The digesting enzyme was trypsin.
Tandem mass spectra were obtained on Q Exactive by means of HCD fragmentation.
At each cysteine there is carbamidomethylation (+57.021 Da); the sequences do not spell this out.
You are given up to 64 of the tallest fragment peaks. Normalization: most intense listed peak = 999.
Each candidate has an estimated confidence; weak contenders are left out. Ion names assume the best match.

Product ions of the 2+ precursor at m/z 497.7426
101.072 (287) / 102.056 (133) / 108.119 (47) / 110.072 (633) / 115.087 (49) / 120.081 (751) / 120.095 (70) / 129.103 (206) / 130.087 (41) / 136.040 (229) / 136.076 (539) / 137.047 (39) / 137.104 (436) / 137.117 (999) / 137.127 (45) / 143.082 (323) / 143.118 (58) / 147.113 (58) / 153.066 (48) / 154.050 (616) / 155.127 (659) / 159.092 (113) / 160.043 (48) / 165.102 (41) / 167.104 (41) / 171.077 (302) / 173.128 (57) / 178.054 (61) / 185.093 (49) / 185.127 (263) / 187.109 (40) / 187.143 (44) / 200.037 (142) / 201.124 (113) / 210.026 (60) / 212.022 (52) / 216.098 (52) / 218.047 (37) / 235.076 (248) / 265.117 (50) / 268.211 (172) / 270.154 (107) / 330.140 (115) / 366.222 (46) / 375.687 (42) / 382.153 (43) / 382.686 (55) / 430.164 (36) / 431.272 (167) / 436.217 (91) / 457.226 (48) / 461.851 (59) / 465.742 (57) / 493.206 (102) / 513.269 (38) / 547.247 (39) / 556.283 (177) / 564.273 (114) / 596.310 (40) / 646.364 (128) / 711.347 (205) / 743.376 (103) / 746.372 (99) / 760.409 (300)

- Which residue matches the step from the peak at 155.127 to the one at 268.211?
  For a gap of 113.084, the match is leucine or isoleucine (L/I), with residue mass 113.084.

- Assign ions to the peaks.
  immonium Q 101.072
immonium Y 136.076
y1-H2O 137.117
y1 155.127
b2-CH4SO 171.077
b2 235.076
y2 268.211
internal NSQ 330.140
y3 431.272
precursor-CH4SO 2+ 465.742
internal NSQY 493.206
y5 646.364
y6-NH3 743.376
y6 760.409

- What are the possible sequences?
  1. SM[Oxidation]NSQYLK[Label:13C(6)15N(2)]	confident

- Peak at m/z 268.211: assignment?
  That's y2 at m/z 268.211, in other words the last 2 residues (LK), charge 1+.

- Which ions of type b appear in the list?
  b2.

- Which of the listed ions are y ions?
  y1, y2, y3, y5 and y6.

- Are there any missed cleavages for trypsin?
  No, none.